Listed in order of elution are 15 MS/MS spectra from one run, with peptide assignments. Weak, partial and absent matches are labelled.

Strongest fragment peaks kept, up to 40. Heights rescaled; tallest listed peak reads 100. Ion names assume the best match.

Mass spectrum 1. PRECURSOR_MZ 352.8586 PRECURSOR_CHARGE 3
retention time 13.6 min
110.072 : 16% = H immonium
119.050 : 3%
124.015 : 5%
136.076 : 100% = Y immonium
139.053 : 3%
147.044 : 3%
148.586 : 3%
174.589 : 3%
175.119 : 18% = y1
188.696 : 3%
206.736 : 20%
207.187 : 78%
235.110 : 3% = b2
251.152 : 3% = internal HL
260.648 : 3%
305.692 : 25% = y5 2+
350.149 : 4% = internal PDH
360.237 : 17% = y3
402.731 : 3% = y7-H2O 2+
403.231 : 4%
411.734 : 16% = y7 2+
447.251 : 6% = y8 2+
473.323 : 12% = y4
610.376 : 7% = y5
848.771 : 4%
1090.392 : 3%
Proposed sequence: YAPDHLGKR (confident, 99%)
Calculated monoisotopic mass: 1055.5512 Da
Backbone bonds with an ion: 6 of 8
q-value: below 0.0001
Source protein: Large ribosomal subunit protein uL15 (rpl15, Q8U018)

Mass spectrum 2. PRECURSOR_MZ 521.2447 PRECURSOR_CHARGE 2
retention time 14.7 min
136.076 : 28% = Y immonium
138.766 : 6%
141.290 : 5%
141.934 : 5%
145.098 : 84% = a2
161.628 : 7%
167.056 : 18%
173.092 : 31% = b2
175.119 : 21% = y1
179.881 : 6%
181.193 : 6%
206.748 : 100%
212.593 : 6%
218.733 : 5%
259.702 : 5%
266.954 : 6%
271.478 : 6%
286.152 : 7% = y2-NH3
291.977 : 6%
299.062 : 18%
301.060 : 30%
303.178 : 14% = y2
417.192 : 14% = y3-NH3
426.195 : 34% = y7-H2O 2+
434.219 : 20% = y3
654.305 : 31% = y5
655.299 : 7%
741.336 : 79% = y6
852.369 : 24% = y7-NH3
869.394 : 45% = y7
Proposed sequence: TAQSGYMQR (confident, 99%)
Calculated monoisotopic mass: 1040.4709 Da
Backbone bonds with an ion: 6 of 8
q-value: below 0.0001

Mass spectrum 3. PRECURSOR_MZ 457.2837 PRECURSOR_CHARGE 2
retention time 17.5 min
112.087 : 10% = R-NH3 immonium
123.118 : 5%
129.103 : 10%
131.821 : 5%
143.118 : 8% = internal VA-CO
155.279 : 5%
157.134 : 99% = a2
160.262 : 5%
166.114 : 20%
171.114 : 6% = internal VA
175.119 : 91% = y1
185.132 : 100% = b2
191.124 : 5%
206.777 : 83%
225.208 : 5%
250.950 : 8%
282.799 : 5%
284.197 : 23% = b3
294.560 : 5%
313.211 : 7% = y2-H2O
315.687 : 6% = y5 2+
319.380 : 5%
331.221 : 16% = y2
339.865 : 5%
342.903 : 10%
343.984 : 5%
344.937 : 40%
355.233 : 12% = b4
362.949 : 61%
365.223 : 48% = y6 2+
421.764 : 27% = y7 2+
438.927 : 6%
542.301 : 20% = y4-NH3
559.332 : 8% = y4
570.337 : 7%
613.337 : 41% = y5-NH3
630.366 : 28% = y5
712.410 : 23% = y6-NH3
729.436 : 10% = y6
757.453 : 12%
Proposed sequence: ALVAVERR (confident, 99%)
Calculated monoisotopic mass: 912.5505 Da
Backbone bonds with an ion: 6 of 7
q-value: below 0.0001
Source protein: DNA-directed RNA polymerase subunit beta (PF1564, Q8U0M3)

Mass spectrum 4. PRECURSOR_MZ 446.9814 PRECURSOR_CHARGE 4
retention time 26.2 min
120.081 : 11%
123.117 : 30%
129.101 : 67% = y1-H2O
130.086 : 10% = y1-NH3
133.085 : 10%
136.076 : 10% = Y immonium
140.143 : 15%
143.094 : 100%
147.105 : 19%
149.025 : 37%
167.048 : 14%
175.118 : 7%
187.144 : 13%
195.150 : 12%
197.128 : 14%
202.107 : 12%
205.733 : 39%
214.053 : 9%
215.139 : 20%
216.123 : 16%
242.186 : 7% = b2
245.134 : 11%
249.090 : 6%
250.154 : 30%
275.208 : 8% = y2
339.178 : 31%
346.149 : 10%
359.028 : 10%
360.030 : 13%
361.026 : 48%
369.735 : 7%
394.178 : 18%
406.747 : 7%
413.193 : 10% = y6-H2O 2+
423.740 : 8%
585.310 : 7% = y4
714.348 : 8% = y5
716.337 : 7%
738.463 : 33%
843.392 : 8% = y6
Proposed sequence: IKLTDEEIEEYM[+15.9949]KK (fairly confident, 90%)
Calculated monoisotopic mass: 1783.8914 Da
Backbone bonds with an ion: 5 of 13
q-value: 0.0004

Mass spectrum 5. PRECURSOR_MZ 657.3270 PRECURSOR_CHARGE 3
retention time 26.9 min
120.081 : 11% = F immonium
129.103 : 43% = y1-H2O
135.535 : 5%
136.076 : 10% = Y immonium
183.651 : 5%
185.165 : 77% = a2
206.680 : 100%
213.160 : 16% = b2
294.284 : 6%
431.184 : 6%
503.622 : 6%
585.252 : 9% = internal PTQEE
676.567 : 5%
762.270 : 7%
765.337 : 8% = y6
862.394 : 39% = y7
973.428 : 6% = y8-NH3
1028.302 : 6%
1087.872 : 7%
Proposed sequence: VIFAKEEYQPTQEEMK (tentative, 60%); another sequence or form (tentative, 40%)

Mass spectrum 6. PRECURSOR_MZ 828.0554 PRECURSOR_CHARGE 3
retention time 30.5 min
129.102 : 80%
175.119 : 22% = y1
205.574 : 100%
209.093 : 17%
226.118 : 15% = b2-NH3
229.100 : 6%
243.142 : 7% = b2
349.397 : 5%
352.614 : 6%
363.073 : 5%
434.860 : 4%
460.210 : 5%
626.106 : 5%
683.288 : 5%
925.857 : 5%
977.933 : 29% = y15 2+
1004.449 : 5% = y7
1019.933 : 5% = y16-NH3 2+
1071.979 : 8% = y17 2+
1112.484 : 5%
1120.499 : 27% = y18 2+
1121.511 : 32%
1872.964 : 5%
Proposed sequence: KNPSTPMMTVYLDEEHRYDR (fairly confident, 90%)
Calculated monoisotopic mass: 2481.1417 Da
Backbone bonds with an ion: 5 of 19
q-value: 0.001
Source protein: DNA-directed RNA polymerase subunit Rpo1C (rpo1C, Q8U0M5)

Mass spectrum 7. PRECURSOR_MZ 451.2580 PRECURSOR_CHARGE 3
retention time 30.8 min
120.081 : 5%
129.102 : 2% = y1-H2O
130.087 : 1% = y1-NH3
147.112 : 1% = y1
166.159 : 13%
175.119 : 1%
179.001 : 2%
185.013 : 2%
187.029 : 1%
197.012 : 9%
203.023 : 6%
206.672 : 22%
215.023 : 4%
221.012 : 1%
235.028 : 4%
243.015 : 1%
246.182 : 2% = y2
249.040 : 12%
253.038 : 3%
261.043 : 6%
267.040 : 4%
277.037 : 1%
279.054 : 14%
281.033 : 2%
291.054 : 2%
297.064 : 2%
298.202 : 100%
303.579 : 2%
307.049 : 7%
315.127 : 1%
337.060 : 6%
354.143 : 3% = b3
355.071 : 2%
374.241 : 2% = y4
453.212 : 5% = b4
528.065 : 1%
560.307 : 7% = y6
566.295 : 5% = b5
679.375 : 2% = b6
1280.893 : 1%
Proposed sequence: TDHVLLIGEGAVK (fairly confident, 90%)
Calculated monoisotopic mass: 1350.7507 Da
Backbone bonds with an ion: 8 of 12
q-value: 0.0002
Source protein: Plant-type L-asparaginase (PF0142, Q8U4E6)

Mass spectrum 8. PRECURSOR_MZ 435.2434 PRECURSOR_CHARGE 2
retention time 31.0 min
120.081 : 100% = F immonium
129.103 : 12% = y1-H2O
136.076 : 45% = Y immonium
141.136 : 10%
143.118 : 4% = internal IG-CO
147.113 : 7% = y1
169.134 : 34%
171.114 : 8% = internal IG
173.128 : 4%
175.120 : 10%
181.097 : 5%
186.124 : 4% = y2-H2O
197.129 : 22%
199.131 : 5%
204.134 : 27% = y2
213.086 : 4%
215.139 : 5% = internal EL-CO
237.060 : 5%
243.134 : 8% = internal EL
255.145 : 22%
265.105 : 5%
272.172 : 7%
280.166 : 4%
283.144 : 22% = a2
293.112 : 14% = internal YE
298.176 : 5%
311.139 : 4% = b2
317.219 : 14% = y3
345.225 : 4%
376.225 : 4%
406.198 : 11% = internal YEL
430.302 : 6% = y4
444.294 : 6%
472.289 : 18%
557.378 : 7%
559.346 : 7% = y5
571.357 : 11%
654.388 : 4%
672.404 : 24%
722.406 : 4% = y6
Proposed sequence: FYELIGK (confident, 99%)
Calculated monoisotopic mass: 868.4695 Da
Backbone bonds with an ion: 6 of 6
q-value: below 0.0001
Source protein: Vitamin B12-dependent ribonucleoside-diphosphate reductase (rnr, E7FHX6)

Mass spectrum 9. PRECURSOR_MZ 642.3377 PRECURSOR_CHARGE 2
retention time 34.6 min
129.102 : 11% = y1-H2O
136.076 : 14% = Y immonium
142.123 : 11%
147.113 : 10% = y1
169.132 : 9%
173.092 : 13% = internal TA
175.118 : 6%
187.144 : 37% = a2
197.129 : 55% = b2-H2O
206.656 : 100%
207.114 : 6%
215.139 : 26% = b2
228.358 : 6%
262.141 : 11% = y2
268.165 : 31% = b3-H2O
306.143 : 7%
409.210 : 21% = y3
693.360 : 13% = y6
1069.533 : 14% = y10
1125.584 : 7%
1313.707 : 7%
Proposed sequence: LTAAAYANVFDK (fairly confident, 90%)
Calculated monoisotopic mass: 1282.6558 Da
Backbone bonds with an ion: 5 of 11
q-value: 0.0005
Source protein: Small ribosomal subunit protein eS8 (rps8e, Q8U1Y5)

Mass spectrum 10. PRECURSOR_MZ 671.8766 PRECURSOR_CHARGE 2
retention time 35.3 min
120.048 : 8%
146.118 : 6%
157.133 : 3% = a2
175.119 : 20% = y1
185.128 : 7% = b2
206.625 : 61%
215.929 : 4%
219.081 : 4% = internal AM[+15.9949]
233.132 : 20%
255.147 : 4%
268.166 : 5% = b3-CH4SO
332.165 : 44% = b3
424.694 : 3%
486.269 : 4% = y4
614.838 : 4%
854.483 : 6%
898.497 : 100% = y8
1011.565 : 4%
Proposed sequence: LAM[+15.9949]IPLTTPVDR (fairly confident, 90%)
Calculated monoisotopic mass: 1341.7326 Da
Backbone bonds with an ion: 5 of 11
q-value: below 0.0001
Source protein: DNA-directed RNA polymerase subunit Rpo3 (rpo3, Q8U0E4)

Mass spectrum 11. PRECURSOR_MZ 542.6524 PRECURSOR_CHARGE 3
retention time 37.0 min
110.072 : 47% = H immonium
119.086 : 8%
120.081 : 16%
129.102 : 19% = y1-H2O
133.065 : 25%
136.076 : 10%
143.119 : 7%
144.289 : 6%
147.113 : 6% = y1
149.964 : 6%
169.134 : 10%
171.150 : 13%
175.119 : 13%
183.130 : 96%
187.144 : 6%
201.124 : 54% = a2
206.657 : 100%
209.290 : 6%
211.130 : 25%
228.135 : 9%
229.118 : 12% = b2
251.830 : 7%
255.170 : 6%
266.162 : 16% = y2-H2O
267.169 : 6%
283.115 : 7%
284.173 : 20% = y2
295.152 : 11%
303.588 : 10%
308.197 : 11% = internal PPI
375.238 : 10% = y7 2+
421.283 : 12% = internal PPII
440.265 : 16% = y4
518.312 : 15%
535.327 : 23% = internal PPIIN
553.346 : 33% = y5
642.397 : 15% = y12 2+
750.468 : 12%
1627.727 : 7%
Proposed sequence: EVNPPIINPVLGVHK (confident, 99%)
Calculated monoisotopic mass: 1624.9301 Da
Backbone bonds with an ion: 7 of 14
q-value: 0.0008
Source protein: DUF835 domain-containing protein (PFDSM3638_00755, A0A5C0XT29)

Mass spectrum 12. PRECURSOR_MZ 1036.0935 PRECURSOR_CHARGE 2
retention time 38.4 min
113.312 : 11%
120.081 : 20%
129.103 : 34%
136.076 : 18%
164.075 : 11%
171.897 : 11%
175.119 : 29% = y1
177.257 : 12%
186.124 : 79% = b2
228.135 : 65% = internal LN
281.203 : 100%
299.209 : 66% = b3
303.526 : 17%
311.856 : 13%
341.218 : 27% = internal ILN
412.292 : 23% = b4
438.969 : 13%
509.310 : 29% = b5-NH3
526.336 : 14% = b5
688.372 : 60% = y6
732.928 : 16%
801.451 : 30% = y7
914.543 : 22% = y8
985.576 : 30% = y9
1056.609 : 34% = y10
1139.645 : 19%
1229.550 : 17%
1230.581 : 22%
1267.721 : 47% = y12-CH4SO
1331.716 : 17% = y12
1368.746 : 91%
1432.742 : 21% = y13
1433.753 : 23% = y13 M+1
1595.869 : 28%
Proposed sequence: GKILNITQM[+15.9949]AALLGQQSIR (confident, 99%)
Calculated monoisotopic mass: 2070.1619 Da
Backbone bonds with an ion: 12 of 18
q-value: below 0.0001

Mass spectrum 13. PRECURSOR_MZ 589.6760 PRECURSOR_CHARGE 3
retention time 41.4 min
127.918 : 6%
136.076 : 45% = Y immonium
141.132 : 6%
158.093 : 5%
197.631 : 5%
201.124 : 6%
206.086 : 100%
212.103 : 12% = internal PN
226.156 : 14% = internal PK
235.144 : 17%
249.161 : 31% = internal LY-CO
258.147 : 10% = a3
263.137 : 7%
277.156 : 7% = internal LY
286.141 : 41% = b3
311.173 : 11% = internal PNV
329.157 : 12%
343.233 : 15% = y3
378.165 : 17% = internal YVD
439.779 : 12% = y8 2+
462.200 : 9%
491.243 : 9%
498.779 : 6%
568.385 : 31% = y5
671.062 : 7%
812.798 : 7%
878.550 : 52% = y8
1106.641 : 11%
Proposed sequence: DGILYVDIPNVPKPVK (fairly confident, 90%)
Calculated monoisotopic mass: 1765.9978 Da
Backbone bonds with an ion: 4 of 15
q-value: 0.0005
Source protein: DNA-directed RNA polymerase subunit beta (PF1564, Q8U0M3)

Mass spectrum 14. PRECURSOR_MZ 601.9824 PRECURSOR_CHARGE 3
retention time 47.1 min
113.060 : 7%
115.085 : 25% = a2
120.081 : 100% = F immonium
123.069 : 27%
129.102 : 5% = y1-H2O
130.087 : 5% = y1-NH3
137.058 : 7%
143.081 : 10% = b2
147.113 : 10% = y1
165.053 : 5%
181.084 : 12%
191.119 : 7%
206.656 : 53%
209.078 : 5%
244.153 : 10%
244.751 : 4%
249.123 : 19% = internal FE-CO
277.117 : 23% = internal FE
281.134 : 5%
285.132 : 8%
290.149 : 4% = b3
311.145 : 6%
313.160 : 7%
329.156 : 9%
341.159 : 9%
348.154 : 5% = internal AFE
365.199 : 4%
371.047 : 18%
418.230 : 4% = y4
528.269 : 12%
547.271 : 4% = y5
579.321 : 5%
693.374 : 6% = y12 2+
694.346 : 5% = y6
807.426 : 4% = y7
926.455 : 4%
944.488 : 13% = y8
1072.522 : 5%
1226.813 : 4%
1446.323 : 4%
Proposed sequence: AAFEITVQHLFEAAEK (confident, 99%)
Calculated monoisotopic mass: 1802.9203 Da
Backbone bonds with an ion: 9 of 15
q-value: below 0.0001
Source protein: DNA-directed RNA polymerase subunit Rpo1C (rpo1C, Q8U0M5)

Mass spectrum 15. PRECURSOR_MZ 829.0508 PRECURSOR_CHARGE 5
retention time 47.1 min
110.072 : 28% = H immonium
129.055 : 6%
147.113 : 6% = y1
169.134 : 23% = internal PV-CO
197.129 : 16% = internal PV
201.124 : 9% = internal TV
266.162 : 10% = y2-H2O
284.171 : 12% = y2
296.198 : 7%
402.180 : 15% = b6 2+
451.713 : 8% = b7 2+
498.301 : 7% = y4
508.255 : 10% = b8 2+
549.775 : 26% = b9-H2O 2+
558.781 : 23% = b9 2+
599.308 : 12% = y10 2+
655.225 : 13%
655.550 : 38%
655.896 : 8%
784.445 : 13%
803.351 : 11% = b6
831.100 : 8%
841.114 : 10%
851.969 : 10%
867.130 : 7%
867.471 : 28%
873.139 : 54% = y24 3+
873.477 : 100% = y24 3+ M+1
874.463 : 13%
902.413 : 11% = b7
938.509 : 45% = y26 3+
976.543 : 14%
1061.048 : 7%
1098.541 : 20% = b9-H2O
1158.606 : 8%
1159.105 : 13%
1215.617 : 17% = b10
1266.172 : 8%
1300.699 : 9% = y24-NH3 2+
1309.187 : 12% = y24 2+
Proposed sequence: SRPEWM[+15.9949]VLTVLPVPPVTARPSITLETGIRAEDDLTHK (fairly confident, 90%)
Calculated monoisotopic mass: 4140.2042 Da
Backbone bonds with an ion: 11 of 36
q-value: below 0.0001

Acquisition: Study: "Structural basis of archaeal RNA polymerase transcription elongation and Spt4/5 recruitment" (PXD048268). Sample: Pyrococcus furiosus. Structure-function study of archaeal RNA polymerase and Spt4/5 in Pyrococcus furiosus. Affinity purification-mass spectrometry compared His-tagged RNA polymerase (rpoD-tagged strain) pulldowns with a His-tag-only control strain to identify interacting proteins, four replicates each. Experimental condition: material: His-tag affinity eluate from cell lysate; genotype: His-tagged rpoD (RNA polymerase subunit D); treatment: pulldown bait: His-tagged RNA polymerase; time: 12 hours growth; medium: half-strength SME with yeast extract, peptone, pyruvate; setting: 95 °C, anaerobic. For digestion, trypsin was used. The instrument used was Q Exactive HF.